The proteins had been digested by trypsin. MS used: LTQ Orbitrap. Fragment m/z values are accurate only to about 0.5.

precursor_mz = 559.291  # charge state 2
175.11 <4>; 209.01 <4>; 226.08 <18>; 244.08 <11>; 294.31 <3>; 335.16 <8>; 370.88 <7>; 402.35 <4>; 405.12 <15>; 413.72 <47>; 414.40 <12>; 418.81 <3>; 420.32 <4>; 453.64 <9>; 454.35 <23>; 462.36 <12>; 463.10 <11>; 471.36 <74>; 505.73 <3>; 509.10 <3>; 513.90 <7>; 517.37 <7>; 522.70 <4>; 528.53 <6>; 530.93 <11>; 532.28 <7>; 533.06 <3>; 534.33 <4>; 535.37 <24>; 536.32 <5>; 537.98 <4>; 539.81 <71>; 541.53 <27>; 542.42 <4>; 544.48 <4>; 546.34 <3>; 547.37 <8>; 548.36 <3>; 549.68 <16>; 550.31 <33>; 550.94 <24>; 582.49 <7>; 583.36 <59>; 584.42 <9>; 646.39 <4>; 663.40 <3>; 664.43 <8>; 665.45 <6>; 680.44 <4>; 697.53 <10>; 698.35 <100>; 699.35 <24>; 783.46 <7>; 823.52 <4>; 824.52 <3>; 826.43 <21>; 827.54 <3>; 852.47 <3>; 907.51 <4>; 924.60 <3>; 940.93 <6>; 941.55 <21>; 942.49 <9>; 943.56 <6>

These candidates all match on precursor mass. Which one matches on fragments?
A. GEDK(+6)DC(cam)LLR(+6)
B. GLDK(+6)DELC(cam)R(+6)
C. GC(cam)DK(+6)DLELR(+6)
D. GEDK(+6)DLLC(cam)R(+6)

Answer B: GLDK(+6)DELC(cam)R(+6).

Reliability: 0.95
Explained peaks: b4-H2O = 402.35, b4 = 420.32, y3 = 454.35, b5-H2O = 517.37, y8(2+) = 530.93, b5 = 535.37, b5 isotope = 536.32, prec-H2O(2+) = 550.31, y4 = 583.36, y4 isotope = 584.42, b6-H2O = 646.39, b6 = 664.43, y5-H2O = 680.44, y5 = 698.35, y5 isotope = 699.35